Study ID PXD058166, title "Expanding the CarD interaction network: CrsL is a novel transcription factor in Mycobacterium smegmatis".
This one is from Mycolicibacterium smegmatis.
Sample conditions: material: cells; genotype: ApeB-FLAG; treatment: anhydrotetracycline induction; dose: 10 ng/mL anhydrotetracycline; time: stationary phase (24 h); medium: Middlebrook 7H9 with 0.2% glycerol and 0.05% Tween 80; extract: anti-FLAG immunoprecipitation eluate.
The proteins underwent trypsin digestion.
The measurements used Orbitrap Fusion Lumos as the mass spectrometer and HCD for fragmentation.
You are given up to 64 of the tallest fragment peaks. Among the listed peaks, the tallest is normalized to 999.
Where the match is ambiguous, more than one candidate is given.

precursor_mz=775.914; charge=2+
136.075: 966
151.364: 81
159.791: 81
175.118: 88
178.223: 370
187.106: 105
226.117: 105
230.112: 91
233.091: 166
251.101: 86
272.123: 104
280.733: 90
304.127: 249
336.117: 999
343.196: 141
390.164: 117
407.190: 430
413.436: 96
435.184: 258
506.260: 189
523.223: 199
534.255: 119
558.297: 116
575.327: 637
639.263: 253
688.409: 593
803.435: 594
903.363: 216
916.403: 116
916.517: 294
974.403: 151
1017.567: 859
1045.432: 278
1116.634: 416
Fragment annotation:
y1+	175.118
y5+	575.327
y6+	688.409
y7+	803.435
y8+	916.517
y9+	1017.567
y10+	1116.634
b3+	336.117
b4+	435.184
b5+	534.255
y5-NH3+	558.297
a4+	407.190
a5+	506.260
internal GDV	272.123
Imm-Y	136.075
Putative peptide: YGDVVTLDIPVFGR (prob. 0.99)
Modified residues: none
Calculated monoisotopic mass: 1549.8140 Da
Matched intensity: 69%
Bond coverage: 8 of 13
Measured neutral mass: 1549.813 Da